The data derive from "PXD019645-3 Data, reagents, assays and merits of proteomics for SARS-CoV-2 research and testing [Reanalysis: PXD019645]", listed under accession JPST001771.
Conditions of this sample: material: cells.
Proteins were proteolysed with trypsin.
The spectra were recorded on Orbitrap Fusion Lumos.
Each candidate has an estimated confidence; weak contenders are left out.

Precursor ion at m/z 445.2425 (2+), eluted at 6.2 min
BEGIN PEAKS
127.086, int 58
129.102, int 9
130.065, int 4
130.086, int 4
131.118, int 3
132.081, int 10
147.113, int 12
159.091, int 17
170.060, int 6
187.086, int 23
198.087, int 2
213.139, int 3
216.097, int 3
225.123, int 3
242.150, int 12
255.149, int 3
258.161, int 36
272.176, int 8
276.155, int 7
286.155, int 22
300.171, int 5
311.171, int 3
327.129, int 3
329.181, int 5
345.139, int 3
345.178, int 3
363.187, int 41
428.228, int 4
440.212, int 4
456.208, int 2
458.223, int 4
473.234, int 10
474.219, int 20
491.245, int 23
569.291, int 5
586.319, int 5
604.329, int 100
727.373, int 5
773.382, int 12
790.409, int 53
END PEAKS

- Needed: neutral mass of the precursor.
  Neutral mass = 2 × (m/z − 1.00728) = 888.470 Da.

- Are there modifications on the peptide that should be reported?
  No, there is none to report.

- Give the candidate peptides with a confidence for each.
  VWLQSEK (confident, 99%)

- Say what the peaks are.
  129.102: y1-H2O+
130.086: y1-NH3+
147.113: y1+
159.091: imm(W)
198.087: QS-H2O internal
216.097: QS internal
242.150: LQ internal
258.161: a2+
272.176: WL-CO internal
276.155: y2+
286.155: b2+
300.171: WL internal
311.171: LQS-H2O internal
327.129: QSE-H2O internal
329.181: LQS internal
345.139: QSE internal
345.178: y3-H2O+
363.187: y3+
428.228: WLQ internal
458.223: LQSE internal
473.234: y4-H2O+
474.219: y4-NH3+
491.245: y4+
586.319: y5-H2O+
604.329: y5+
773.382: y6-NH3+
790.409: y6+

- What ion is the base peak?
  m/z 604.329 is assigned as y5+, that is, the last 5 residues (LQSEK), charge 1+.

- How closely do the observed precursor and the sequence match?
  Compared with the calculated m/z (445.2425), the error amounts to -0.1 ppm.

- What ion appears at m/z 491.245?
  It is y4+ at m/z 491.245: the last 4 residues (QSEK), charge 1+.

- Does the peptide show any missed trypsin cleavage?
  None were missed.